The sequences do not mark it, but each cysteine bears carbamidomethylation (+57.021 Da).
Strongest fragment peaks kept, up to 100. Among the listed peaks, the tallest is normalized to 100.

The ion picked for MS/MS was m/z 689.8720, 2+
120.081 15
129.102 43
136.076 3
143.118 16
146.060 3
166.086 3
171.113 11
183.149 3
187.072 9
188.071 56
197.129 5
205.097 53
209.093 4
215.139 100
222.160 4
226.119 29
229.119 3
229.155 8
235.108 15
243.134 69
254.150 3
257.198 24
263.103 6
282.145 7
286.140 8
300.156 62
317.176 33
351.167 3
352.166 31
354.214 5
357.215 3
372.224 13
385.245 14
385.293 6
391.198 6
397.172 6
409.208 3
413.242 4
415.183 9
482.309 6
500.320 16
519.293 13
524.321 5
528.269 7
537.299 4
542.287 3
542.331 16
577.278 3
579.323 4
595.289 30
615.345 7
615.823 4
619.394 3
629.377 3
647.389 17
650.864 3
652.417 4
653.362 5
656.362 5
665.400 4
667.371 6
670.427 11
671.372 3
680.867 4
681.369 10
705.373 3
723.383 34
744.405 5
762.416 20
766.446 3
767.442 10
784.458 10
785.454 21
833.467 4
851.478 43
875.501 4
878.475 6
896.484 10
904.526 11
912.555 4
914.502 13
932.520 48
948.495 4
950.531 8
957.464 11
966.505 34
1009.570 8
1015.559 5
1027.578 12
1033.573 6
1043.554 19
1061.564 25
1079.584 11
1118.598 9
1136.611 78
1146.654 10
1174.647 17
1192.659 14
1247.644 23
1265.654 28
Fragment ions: 205.097 = y1 +W | 352.166 = y2 +F | 595.289 = y4 +KD | 723.383 = y5 +K | 851.478 = y6 +K | 966.505 = y7 +D | 1079.584 = y8 +L | 1136.611 = y9 +G | 1265.654 = y10 +E | 243.134 = b2 +LE | 300.156 = b3 +G | 413.242 = b4 +L | 528.269 = b5 +D | 656.362 = b6 +K | 784.458 = b7 +K | 912.555 = b8 +K | 1027.578 = b9 +D | 1174.647 = b10 +F | 577.278 = y4-H2O | 705.373 = y5-H2O | 833.467 = y6-H2O | 948.495 = y7-H2O | 1118.598 = y9-H2O | 1247.644 = y10-H2O | 282.145 = b3-H2O | 766.446 = b7-H2O | 1009.570 = b9-H2O | 215.139 = a2 | 385.245 = a4 | 1146.654 = a10 | 680.867 = precursor-H2O^2 | 143.118 = GL-CO internal | 171.113 = GL internal | 187.072 = EG internal | 229.119 = LD internal | 235.108 = DF-CO internal | 257.198 = KK internal | 263.103 = DF internal | 286.140 = GLD internal | 357.215 = LDK internal | 372.224 = DKK internal | 385.293 = KKK internal | 391.198 = KDF internal | 415.183 = EGLD internal | 500.320 = DKKK internal | 519.293 = KKDF internal | 120.081 = immonium F
Assignment: LEGLDKKKDFW
Confidence: near certain
Modified residues: none
Chemical formula: C65H99N15O18
Monoisotopic mass: 1377.7293 Da
Backbone bonds with an ion: 10 of 10
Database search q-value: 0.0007
Neutral mass: 1377.729 Da

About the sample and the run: The sample material stems from Caenorhabditis elegans. Experimental condition: strain: syp-4::ha(ie29); gfp::cosa-1(meIs8); genotype: HA-tagged SYP-4, GFP-tagged COSA-1; material: meiotic nuclei from germline; time: young adult (48 hours after L1); medium: peptone-enriched nematode growth medium with E. coli OP50; treatment: bait: anti-HA antibody (SYP-4::HA); extract: anti-HA immunoprecipitation, in-gel digestion. enzyme=chymotrypsin.